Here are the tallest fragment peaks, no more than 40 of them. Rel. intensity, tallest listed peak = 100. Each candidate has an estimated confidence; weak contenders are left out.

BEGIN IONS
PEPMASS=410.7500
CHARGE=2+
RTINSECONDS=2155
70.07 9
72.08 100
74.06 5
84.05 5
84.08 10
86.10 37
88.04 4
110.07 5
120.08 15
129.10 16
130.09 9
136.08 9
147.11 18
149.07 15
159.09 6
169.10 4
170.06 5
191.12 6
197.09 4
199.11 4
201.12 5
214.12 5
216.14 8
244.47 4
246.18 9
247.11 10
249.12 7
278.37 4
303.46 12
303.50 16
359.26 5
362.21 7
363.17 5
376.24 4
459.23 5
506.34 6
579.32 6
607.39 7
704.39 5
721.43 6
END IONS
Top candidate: VNTFIVK
Match probability: 99%
Calculated mass: 819.4854 Da
Error: +0.0 ppm
Backbone bonds with an ion: 6 of 6
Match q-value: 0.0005
Protein: Eukaryotic translation initiation factor 5 (eIF5, Q9VXK6)
Position in protein: 138-144
Protein's organism: Drosophila melanogaster
Assignments:
- y1, 147.11
- y2, 246.18
- y3, 359.26
- y4, 506.34
- y5, 607.39
- y6, 721.43
- b2, 214.12
- y1-H2O, 129.10
- y1-NH3, 130.09
- y6-NH3, 704.39
- b2-NH3, 197.09
- TF internal, 249.12
- TFI internal, 362.21
- NTF internal, 363.17
- immonium V, 72.08
- immonium T, 74.06
- immonium K-NH3, 84.08
- immonium L/I, 86.10
- immonium F, 120.08

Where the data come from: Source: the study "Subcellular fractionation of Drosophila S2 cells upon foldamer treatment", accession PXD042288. The origin of the sample is Drosophila melanogaster. Cells were separated with a subcellular protein fractionation kit with an adapted MNase step, then digested by iST with SP3. Peptides were run on nanoLC C18 with a 50-min gradient and DDA on a Q Exactive HF or Orbitrap Exploris 480. Experimental condition: material: cultured cells; medium: Schneider's Drosophila medium; time: 48 h. The proteins had been digested by trypsin. The mass spectrometer used was Q Exactive HF, with HCD as the fragmentation method.